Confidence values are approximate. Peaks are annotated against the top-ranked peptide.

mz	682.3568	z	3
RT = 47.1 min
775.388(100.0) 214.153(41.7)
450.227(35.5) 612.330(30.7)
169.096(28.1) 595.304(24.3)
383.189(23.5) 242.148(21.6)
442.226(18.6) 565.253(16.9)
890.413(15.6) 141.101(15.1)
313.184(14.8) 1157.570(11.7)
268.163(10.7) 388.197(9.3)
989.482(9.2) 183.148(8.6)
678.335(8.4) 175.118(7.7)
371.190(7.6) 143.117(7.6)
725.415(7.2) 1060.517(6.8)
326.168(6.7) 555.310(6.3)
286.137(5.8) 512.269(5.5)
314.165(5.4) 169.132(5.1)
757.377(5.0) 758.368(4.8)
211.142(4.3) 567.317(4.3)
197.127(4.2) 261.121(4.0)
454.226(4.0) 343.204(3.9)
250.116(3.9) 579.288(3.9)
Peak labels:
mz,ion
141.101,PA-CO internal
169.096,PA internal
175.118,y1
183.148,PL-CO internal
211.142,PL internal
214.153,a2
242.148,b2
261.121,YP internal
268.163,PAV internal
286.137,AVD internal
313.184,b3
326.168,DPL internal
371.190,AELG internal
383.189,PAVD internal
388.197,y7++
442.226,b4
450.227,y4
555.310,b5
565.253,y5
579.288,y11++
612.330,b6
678.335,y6
725.415,b7
757.377,y7-H2O
758.368,y7-NH3
775.388,y7
890.413,y8
989.482,y9
1060.517,y10
1157.570,y11
Candidate sequences:
- [Carbamidomethyl]-AIAELGIYPAVDPLDSTSR (moderate)

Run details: The sample: genotype: wild type. Digest: trypsin. Tandem mass spectra were obtained by HCD.